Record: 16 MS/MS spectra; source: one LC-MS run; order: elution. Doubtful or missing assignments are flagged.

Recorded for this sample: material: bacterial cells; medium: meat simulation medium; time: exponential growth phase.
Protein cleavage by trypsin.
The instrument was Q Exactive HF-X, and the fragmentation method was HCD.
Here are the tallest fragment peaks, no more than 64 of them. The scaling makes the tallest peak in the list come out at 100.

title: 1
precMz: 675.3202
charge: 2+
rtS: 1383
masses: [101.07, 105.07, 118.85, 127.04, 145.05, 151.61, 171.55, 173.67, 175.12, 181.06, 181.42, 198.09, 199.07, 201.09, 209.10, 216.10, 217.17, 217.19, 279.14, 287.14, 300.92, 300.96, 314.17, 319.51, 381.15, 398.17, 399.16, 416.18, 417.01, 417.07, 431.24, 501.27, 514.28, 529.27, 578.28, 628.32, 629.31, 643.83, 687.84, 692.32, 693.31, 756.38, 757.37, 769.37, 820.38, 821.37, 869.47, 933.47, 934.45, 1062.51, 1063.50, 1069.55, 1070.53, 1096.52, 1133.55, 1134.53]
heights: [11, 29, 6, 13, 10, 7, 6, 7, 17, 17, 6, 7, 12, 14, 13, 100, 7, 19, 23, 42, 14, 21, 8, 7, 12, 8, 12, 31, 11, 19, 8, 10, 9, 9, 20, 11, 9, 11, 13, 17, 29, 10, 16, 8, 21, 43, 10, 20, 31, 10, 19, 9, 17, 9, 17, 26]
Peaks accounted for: 216.10 b2; 821.37 y6; 287.14 b3; 934.45 y7; 416.18 b4; 693.31 y5; 1134.53 y9; 578.28 y4; 1063.50 y8; 1070.53 y9-CH4SO; 175.12 y1; 757.37 y6-CH4SO; 201.09 internal AE; 199.07 b2-NH3; 399.16 b4-NH3; 101.07 immonium Q; 501.27 a5; 629.31 y5-CH4SO; 529.27 b5; 514.28 y4-CH4SO; 398.17 b4-H2O; 314.17 internal AEI; 431.24 y3; 198.09 b2-H2O
Possible peptides:
#1 SQAEIQN(deam)M(ox)QQR (85%)
#2 SQAEIQ(deam)NM(ox)QQR (10%)
The peaks do not settle the modification site.
Modifications: deamidation on N7 and oxidation on M8
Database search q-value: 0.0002

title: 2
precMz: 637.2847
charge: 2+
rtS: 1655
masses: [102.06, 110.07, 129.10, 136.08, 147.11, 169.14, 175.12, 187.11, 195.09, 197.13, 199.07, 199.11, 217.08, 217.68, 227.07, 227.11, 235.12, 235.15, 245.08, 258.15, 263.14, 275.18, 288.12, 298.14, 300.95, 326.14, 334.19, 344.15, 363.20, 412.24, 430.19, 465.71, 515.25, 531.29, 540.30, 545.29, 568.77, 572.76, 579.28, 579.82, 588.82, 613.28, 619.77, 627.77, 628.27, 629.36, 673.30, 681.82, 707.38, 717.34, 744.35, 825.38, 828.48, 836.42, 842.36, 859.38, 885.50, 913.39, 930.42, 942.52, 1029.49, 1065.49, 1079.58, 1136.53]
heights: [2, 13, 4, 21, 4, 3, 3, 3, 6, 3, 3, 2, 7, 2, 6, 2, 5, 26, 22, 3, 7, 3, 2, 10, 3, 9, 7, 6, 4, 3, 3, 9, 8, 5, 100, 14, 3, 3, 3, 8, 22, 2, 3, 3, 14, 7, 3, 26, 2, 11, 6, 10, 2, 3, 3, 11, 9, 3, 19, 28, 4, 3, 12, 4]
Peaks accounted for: 245.08 b2; 930.42 y7; 628.27 precursor-H2O++; 110.07 immonium H; 859.38 y6; 326.14 b3-H2O; 465.71 y7++; 515.25 y8++; 217.08 a2; 744.35 y5; 227.07 b2-H2O; 344.15 b3; 147.11 y1; 129.10 y1-H2O; 1029.49 y8; 258.15 y2-NH3; 412.24 y3; 842.36 y6-NH3; 275.18 y2; 913.39 y7-NH3; 572.76 y9++; 430.19 y6++; 102.06 a1; 613.28 y4-NH3
Possible peptides:
#1 EDVADNW(diox)HQK (90%)
Modifications: dioxidation on W7
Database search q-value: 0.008
Source protein: Aspartyl/glutamyl-tRNA(Asn/Gln) amidotransferase subunit C (gatC, A0AB35G1W9)

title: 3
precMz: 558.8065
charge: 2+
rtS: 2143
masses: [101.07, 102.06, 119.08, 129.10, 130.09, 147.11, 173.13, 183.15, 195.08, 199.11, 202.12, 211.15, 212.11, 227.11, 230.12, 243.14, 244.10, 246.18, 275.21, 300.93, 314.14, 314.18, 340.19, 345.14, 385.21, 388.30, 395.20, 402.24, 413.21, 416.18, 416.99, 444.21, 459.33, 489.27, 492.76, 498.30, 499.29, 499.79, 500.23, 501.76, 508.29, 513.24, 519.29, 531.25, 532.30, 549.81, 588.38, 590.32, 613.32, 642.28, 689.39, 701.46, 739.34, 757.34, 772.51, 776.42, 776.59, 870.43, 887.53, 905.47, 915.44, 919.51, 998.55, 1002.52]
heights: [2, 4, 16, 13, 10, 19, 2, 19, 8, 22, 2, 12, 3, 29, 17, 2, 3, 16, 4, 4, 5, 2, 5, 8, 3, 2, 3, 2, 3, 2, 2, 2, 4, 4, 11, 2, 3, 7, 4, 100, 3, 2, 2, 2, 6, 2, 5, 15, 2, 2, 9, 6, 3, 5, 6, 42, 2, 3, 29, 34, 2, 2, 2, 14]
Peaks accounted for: 501.76 y9++; 776.42 y7; 905.47 y8; 227.11 internal PE; 199.11 internal PE-CO; 147.11 y1; 183.15 a2; 246.18 y2; 590.32 y5; 1002.52 y9; 129.10 y1-H2O; 211.15 b2; 492.76 y9-H2O++; 130.09 y1-NH3; 689.39 y6; 345.14 internal TNE; 340.19 b3; 314.14 internal PES; 102.06 immonium E; 489.27 y4; 508.29 b5-H2O; 244.10 internal NE; 413.21 internal PESV; 870.43 b8; 444.21 internal VTNE
Possible peptides:
#1 LPESVTNEVK at M+1 (99%)
Modifications: none
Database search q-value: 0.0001

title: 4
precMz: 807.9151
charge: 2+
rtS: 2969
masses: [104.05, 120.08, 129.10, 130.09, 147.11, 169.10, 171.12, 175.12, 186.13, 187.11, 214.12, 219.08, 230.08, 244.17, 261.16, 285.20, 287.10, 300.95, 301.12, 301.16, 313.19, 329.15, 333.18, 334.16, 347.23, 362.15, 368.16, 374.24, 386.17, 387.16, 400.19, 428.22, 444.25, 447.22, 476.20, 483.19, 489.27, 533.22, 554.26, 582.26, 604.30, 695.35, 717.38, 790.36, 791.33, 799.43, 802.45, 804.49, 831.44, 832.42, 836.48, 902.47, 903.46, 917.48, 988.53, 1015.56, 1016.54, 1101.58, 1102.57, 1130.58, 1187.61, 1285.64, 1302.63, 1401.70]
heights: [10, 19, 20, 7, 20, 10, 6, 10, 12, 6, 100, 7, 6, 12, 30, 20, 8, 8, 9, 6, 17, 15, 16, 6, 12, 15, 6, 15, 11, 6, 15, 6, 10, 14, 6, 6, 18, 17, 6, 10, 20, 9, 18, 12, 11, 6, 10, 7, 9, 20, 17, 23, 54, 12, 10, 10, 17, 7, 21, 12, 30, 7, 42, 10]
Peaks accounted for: 214.12 b3; 903.46 y8; 1302.63 y12; 261.16 y2; 1187.61 y11; 285.20 a4; 129.10 y1-H2O; 832.42 y7; 604.30 y5; 147.11 y1; 717.38 y6; 489.27 y4; 1016.54 y9; 313.19 b4; 374.24 y3; 400.19 internal DGNI; 186.13 a3; 1130.58 y10; 386.17 internal VDGN; 582.26 b7-NH3; 1401.70 y13; 695.35 b8-NH3; 287.10 internal DGN; 130.09 y1-NH3; 428.22 b5
Possible peptides:
#1 GGVVDGNIAN(deam)LDDINK (70%)
#2 GGVVDGN(deam)IANLDDINK (25%)
The peaks do not settle the modification site.

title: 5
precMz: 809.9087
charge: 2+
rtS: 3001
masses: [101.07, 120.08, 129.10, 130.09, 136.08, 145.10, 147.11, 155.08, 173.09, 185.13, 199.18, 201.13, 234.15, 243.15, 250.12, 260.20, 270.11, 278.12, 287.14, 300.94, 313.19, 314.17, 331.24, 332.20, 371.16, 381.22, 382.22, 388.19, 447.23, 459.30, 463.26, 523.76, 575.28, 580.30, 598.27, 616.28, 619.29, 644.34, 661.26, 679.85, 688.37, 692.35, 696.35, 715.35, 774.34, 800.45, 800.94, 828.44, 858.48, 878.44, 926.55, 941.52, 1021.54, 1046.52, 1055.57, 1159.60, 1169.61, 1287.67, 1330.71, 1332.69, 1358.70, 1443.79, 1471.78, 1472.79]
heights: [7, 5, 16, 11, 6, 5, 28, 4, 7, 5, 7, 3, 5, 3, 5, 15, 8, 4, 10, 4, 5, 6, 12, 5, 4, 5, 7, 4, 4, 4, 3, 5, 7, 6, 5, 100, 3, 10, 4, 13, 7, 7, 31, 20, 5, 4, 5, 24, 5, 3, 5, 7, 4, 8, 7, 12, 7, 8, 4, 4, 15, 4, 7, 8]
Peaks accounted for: 616.28 y6; 147.11 y1; 828.44 y8; 715.35 y7; 129.10 y1-H2O; 130.09 y1-NH3; 287.14 b3; 270.11 b3-NH3; 173.09 b2; 1169.61 y11; 941.52 y9; 1055.57 y10; 136.08 immonium Y; 598.27 y6-H2O; 250.12 internal NY-CO; 145.10 a2; 234.15 y2; 371.16 y4-NH3; 1332.69 y12; 278.12 internal NY; 388.19 y4; 661.26 b6-NH3; 155.08 b2-H2O
Possible peptides:
#1 TANYNNILVPMD(-h2o)GSK (85%)
Modifications: dehydration on D12
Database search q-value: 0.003
Source protein: Universal stress protein (KII88_08655, A0AB35G1F1)

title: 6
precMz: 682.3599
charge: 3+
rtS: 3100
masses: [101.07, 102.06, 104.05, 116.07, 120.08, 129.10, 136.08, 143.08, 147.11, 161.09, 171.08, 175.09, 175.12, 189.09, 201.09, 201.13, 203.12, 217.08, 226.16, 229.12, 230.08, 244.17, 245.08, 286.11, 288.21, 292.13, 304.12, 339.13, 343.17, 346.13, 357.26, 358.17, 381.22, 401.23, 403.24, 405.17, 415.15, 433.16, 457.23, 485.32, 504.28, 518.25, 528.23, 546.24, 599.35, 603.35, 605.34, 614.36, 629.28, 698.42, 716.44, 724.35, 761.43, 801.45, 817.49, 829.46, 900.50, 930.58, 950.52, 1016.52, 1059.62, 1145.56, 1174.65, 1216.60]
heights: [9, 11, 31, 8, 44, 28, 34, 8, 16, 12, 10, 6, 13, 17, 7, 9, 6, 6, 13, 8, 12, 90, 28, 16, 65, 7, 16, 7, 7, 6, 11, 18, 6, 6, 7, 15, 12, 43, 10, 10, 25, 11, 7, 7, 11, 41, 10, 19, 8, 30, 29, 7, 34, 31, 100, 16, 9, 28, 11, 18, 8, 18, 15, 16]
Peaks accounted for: 244.17 y2; 120.08 immonium F; 761.43 y6; 104.05 immonium M; 698.42 b6; 129.10 y1-H2O; 614.36 y5; 358.17 internal DLE; 1145.56 y10; 1016.52 y9; 147.11 y1; 829.46 b7; 1216.60 y11; 226.16 y2-H2O; 102.06 immonium E; 357.26 y3; 599.35 b5; 485.32 y4; 457.23 internal DLEV; 900.50 b8; 101.07 immonium Q; 381.22 y6++
Possible peptides:
#1 LKDLEVMAED(-h2o)GTFEQLPK (50%)
#2 LKDLEVMAEDGT(-h2o)FEQLPK (35%)
The peaks do not settle the modification site.

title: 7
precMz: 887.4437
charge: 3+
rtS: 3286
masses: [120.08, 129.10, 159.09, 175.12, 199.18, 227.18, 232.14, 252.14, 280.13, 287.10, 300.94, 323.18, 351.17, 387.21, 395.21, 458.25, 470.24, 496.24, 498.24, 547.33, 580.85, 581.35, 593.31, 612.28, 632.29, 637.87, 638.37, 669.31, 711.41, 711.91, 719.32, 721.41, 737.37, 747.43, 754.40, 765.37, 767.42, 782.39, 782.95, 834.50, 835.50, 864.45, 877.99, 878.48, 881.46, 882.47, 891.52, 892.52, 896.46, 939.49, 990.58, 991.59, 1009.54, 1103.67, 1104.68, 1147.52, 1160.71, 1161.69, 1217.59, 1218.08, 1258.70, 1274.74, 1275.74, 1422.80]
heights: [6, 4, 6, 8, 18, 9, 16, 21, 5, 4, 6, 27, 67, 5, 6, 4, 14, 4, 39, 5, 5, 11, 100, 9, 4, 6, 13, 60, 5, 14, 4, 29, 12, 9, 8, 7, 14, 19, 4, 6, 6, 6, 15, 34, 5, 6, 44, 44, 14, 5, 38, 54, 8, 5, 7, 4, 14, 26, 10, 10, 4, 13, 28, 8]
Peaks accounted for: 782.39 y14-NH3++; 199.18 a2; 232.14 y2; 767.42 y7; 896.46 y8; 1217.59 y21++; 227.18 b2; 1009.54 y9; 175.12 y1; 159.09 immonium W; 547.33 y5
Possible peptides:
#1 IIDSQLSEH(cam)QAEGWLEGYTLTGR (25%)
#2 IID(cam)SQLSEHQAEGWLEGYTLTGR (5%)
The peaks do not settle the modification site.

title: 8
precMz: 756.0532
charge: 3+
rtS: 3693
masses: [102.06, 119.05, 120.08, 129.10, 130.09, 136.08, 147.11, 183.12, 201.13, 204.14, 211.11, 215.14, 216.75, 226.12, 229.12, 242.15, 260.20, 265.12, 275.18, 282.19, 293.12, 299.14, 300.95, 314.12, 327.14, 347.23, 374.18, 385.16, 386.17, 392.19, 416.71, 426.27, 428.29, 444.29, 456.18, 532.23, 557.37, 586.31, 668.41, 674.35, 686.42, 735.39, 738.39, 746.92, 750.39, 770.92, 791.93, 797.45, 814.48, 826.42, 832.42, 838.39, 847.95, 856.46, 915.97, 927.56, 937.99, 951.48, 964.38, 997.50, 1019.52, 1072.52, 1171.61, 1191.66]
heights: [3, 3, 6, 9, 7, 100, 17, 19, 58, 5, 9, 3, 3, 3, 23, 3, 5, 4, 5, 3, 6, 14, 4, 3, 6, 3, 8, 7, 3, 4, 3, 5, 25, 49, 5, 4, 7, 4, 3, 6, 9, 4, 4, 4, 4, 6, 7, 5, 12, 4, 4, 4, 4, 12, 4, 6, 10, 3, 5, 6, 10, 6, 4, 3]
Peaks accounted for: 136.08 immonium Y; 201.13 a2; 444.29 y4; 229.12 b2; 147.11 y1; 299.14 internal YY-CO; 814.48 y7; 856.46 y15++; 1019.52 y17++; 937.99 y16++; 686.42 y6; 129.10 y1-H2O; 211.11 b2-H2O; 374.18 b3-H2O; 557.37 y5; 130.09 y1-NH3; 327.14 internal YY; 927.56 y8; 260.20 y2; 426.27 y4-H2O; 797.45 y7-NH3; 750.39 precursor-NH3+++; 847.95 y15-NH3++; 265.12 internal TY; 392.19 b3; 242.15 internal LQ; 102.06 a1; 347.23 y3; 215.14 internal IT; 668.41 y6-H2O
Possible peptides:
#1 EVYYEANAITYLQELPSIK + a sodium ion in place of a proton (+21.982 Da) (site open) (90%)
Source protein: Aldehyde-alcohol dehydrogenase (adhE, A0AB35G039)

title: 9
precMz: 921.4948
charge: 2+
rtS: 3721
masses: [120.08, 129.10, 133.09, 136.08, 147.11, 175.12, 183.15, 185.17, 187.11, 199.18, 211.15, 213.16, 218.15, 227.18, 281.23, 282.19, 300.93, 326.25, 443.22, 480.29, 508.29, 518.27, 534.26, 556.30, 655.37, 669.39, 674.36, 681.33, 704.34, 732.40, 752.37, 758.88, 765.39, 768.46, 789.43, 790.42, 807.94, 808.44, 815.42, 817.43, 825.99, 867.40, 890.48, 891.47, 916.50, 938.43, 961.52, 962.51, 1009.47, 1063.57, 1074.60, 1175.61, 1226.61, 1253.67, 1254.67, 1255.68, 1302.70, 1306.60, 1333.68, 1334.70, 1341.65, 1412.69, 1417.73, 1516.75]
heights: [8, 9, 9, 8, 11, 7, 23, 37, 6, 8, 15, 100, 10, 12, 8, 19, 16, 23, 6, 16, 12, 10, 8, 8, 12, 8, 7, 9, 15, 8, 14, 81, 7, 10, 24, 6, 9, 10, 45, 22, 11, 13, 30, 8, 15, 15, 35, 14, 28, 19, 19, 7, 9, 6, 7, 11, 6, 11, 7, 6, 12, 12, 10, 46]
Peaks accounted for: 213.16 b2; 758.88 y15++; 1516.75 y15; 815.42 y16++; 185.17 a2; 1009.47 y10; 183.15 internal LP-CO; 326.25 b3; 211.15 internal LP; 938.43 y9; 752.37 y7; 867.40 y8; 508.29 internal PID(-h2o)SL; 147.11 y1; 1306.60 y13; 218.15 y2; 129.10 y1-H2O; 681.33 y6; 534.26 y5; 120.08 immonium F
Possible peptides:
#1 LVLPID(-h2o)SLAADAFSNDAK (35%)
#2 LVLPID(-h2o)SIAADAFSNDAK (35%)
#3 LVLPIDS(-h2o)LAADAFSNDAK (20%)

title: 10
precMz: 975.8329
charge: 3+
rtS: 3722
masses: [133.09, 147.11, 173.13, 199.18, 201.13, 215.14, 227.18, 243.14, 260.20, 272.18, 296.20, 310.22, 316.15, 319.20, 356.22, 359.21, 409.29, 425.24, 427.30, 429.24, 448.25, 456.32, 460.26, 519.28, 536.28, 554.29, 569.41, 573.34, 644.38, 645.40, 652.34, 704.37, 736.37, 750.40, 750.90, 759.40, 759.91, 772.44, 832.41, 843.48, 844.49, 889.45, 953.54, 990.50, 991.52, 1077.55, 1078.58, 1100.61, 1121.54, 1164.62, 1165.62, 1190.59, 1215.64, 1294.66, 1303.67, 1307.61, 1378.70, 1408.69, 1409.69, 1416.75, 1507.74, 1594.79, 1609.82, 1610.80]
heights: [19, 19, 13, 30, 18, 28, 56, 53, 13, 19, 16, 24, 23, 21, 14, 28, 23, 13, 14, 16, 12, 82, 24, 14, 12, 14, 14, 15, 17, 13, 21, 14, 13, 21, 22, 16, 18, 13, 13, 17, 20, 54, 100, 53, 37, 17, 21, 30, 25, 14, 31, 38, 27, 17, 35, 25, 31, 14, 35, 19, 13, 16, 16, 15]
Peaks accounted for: 889.45 y9; 990.50 y10; 1190.59 b11; 1303.67 b12; 1307.61 y13; 1121.54 y11; 316.15 internal TVD; 750.90 b14-H2O++ M+1; 319.20 y3; 750.40 b14-H2O++; 652.34 b12++; 1416.75 b13; 147.11 y1; 759.91 b14++ M+1; 201.13 y2-NH3; 759.40 b14++; 429.24 internal LTVD; 704.37 y7; 519.28 y5; 356.22 internal EIL; 427.30 internal LLTV; 736.37 b7; 1507.74 y15; 448.25 y4
Possible peptides:
#1 DVAEIAHPDEILLTVDAMTGQNAAETAK at M+2 (99%)
Modifications: none
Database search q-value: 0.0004
Source protein: Signal recognition particle protein (ffh, A0A9Q3SYS5)

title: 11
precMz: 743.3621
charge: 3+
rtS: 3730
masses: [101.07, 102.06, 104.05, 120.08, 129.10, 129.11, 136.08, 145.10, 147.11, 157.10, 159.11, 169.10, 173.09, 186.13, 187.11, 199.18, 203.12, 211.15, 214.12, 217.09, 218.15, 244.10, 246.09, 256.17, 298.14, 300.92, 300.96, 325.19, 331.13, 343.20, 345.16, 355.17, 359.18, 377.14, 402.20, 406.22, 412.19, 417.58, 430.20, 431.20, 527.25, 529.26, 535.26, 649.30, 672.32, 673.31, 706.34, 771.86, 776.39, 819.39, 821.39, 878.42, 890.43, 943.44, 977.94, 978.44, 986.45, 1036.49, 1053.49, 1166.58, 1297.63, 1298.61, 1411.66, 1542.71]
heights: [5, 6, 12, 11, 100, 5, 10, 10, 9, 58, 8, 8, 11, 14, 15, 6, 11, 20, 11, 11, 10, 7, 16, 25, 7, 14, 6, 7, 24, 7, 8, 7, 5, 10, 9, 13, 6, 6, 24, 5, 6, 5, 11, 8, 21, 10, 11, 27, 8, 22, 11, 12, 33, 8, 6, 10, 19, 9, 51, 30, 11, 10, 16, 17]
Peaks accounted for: 129.10 a2; 157.10 b2; 1053.49 y9; 890.43 y8; 1166.58 y10; 771.86 y13++; 256.17 b3; 331.13 internal SEN; 430.20 internal VSEN; 819.39 y7; 672.32 y6; 986.45 y17++; 1542.71 y13; 1411.66 y12; 246.09 internal MN; 187.11 internal VS; 186.13 internal NV-CO; 406.22 y4; 878.42 y15++; 104.05 immonium M; 214.12 internal NV; 1297.63 y11; 821.39 y14++; 706.34 y12++; 217.09 internal SE; 120.08 immonium F; 535.26 y5; 136.08 immonium Y; 218.15 y2; 377.14 internal MNM; 978.44 y17-NH3++ M+1; 147.11 y1; 159.11 internal VS-CO; 345.16 internal NVM; 169.10 internal VS-H2O; 244.10 internal EN; 343.20 b4; 325.19 b4-H2O; 102.06 immonium E; 527.25 y9++; 977.94 y17-NH3++; 359.18 internal NML
Possible peptides:
#1 GVVSENVMNMLYAFHEGMAK at M+1 (99%)
Modifications: none
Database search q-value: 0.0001
Source protein: Metaphase chromosome protein 1 (C122C_1008, A0A9Q3SXT5)

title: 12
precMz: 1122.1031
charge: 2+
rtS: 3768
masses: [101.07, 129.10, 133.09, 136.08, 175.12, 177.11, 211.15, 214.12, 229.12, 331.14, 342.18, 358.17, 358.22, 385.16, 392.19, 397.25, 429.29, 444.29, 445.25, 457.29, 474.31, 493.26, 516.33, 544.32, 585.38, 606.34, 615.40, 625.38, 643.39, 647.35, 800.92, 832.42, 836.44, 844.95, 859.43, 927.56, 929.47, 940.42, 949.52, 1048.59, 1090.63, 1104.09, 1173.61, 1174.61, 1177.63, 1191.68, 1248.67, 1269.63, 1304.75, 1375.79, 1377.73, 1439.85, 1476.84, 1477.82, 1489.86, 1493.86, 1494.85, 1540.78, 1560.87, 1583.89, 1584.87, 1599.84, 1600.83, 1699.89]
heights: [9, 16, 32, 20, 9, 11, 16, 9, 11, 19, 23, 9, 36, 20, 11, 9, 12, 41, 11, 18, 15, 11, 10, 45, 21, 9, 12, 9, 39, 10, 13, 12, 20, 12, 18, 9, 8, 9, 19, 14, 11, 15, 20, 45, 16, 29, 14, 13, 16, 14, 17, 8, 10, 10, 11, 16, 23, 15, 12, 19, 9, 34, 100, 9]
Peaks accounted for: 1600.83 y15; 1174.61 y11; 544.32 b5; 643.39 b6; 358.22 y3-NH3; 457.29 y4-NH3; 474.31 y4; 800.92 y15++; 615.40 a6; 516.33 a5; 625.38 b6-H2O; 175.12 y1; 397.25 b4; 1699.89 y16
Possible peptides:
#1 VSPLFVPESIPNMVSGN(deam)VSLR (60%)
#2 VSPLFVPESIPN(deam)MVSGNVSLR (25%)
The peaks do not settle the modification site.

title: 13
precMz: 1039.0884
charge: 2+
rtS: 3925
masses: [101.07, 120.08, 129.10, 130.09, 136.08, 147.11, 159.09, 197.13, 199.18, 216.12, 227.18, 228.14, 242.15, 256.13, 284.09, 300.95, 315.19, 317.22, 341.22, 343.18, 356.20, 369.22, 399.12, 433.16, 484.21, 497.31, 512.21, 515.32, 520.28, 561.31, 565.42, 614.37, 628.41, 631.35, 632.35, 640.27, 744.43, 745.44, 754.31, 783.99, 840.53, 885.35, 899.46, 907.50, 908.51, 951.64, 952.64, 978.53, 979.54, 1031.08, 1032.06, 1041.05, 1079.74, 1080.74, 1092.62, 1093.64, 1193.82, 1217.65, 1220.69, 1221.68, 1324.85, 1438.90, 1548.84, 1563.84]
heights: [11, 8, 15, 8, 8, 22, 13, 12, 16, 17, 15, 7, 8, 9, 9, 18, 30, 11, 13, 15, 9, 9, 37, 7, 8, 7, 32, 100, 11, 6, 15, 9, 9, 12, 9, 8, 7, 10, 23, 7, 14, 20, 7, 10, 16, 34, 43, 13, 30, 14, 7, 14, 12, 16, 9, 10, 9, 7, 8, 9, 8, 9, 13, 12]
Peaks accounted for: 515.32 y5; 399.12 b4; 951.64 y9; 512.21 b5; 754.31 b7; 147.11 y1; 885.35 b8; 129.10 y1-H2O; 1079.74 y10; 317.22 y3; 101.07 immonium Q; 284.09 b3; 628.41 y6; 369.22 internal IPTG; 356.20 internal LQN; 256.13 internal PTG; 640.27 b6; 130.09 y1-NH3; 484.21 a5; 497.31 y5-H2O
Possible peptides:
#1 DN(-nh3)ADLQNMLKPILIPTGIK (70%)

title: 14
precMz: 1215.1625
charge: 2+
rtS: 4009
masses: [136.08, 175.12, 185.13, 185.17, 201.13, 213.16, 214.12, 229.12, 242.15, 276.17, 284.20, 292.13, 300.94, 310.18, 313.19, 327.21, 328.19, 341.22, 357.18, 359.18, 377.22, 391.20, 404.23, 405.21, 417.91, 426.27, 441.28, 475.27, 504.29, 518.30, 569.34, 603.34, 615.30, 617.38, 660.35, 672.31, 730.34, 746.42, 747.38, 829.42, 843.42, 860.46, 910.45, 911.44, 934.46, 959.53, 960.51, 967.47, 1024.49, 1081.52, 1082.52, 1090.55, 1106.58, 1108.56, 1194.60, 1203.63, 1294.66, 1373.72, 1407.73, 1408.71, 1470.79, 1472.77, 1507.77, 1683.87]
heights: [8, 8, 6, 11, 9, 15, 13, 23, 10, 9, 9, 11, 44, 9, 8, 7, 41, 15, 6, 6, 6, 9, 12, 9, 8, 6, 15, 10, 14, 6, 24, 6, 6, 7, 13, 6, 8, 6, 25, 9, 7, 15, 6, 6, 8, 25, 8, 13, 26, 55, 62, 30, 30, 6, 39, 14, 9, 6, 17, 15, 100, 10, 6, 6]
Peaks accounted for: 1470.79 y15; 1090.55 y11; 959.53 b9; 213.16 b2; 341.22 internal GLLG; 860.46 b8; 504.29 b5; 1203.63 y12; 185.17 a2; 292.13 internal GYA; 405.21 internal IGYA; 284.20 internal GLL; 136.08 immonium Y; 934.46 y9; 617.38 b6; 843.42 b8-NH3; 746.42 b7; 357.18 internal IEN
Possible peptides:
#1 VIGYAIENVPGLLGVD(-h2o)GGFMANIK (30%)

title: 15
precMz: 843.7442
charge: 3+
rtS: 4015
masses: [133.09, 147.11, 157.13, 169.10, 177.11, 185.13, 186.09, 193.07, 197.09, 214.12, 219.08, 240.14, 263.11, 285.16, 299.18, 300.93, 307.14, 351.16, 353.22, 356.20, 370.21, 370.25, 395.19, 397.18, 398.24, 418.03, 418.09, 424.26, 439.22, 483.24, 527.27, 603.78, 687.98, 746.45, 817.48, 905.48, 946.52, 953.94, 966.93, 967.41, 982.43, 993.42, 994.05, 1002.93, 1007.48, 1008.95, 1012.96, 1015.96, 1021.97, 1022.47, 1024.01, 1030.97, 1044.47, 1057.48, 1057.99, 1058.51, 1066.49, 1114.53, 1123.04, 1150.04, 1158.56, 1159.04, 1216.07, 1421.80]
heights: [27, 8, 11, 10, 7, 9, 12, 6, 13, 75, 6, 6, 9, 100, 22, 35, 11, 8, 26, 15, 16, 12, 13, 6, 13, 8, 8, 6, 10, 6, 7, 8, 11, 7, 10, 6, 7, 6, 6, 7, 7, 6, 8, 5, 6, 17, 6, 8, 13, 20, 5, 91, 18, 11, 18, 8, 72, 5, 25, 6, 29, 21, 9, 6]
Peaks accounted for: 285.16 b3; 1030.97 y19++; 214.12 b2; 1066.49 y20++; 1158.56 y22++; 353.22 internal AIAP; 1123.04 y21++; 299.18 internal NAI; 1022.47 y19-NH3++; 370.21 internal NAIA; 398.24 b4; 197.09 b2-NH3; 1021.97 y19-H2O++; 186.09 internal NA; 370.25 a4; 1057.48 y20-H2O++; 157.13 internal AI-CO; 169.10 internal AP; 185.13 internal AI; 147.11 y1; 1150.04 y22-NH3++; 953.94 y17++; 1114.53 y21-NH3++
Possible peptides:
#1 VNAIAPGMIVSDMTSVLSEETQAK + a calcium ion in place of two protons (+37.947 Da) (site open) (40%)

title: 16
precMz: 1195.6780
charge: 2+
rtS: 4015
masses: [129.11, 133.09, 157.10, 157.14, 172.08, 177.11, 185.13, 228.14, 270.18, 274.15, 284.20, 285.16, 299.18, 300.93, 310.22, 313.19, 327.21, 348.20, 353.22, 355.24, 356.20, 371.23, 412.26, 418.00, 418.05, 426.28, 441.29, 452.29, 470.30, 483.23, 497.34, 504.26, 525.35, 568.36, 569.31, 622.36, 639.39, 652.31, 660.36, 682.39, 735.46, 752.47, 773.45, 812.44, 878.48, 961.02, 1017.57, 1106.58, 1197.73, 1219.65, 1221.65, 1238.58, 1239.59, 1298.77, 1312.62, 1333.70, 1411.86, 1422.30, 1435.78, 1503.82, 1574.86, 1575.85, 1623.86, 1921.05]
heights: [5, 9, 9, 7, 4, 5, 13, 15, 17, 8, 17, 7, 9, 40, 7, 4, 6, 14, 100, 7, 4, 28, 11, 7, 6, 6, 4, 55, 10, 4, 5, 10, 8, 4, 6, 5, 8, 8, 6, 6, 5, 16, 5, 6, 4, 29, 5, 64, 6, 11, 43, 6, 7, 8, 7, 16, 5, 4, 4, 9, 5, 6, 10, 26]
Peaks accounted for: 353.22 b3-H2O; 1106.58 y11-H2O; 452.29 b4-H2O; 1221.65 y12; 961.02 y19++; 371.23 b3; 1921.05 y19; 270.18 b2; 1623.86 y16; 504.26 y5; 470.30 b4; 157.10 b1; 660.36 y7; 812.44 y16++; 129.11 a1; 773.45 y8; 1435.78 y14
Possible peptides:
#1 (carb)-LITVPTVSTTIPHDVLGVWGGGK (40%)